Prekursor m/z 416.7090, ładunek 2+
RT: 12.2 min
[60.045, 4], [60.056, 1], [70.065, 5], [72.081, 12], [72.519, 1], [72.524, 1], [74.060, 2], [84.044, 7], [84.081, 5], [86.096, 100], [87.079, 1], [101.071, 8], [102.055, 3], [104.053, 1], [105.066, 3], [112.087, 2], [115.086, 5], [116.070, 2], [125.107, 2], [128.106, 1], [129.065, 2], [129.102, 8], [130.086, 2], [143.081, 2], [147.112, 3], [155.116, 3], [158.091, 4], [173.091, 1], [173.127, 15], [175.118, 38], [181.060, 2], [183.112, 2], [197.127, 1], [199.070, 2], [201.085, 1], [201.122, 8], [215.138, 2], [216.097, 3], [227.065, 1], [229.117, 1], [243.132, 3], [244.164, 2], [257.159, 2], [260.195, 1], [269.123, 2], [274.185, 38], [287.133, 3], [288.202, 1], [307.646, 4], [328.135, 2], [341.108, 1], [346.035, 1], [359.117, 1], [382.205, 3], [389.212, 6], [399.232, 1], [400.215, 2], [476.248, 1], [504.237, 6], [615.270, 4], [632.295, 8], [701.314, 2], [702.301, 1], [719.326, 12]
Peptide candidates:
1) LSQDDVR (prob. 0.99)
Modified residues: none; Formula: C33H57N11O14; Calculated monoisotopic mass: 831.4086 Da; Share of listed intensity explained: 76%; Protein match: Lipoprotein SmpA/OmlA domain-containing protein (NITMOv2_4805, A0A0K2GJP1); Order not shown by the fragments: none
Assigned peaks:
imm L/I: 86.096
y1: 175.118
y2: 274.185
a2: 173.127
y6: 719.326
imm V: 72.081
y5: 632.295
imm Q: 101.071
b2: 201.122
imm Q-NH3: 84.044
y3: 389.212
y4: 504.237
y1-NH3: 158.091
y5-H2O²⁺: 307.646
imm S: 60.045
y5-NH3: 615.270
internal SQ: 216.097
imm R-NH3: 112.087
b2-H2O: 183.112
y6-H2O: 701.314
y2-NH3: 257.159
y6-NH3: 702.301
internal QDD: 359.117

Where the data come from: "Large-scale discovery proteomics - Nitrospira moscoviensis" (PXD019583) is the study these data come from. Species of origin: Nitrospira moscoviensis. Proteins were proteolysed with trypsin. Data acquired on Q Exactive.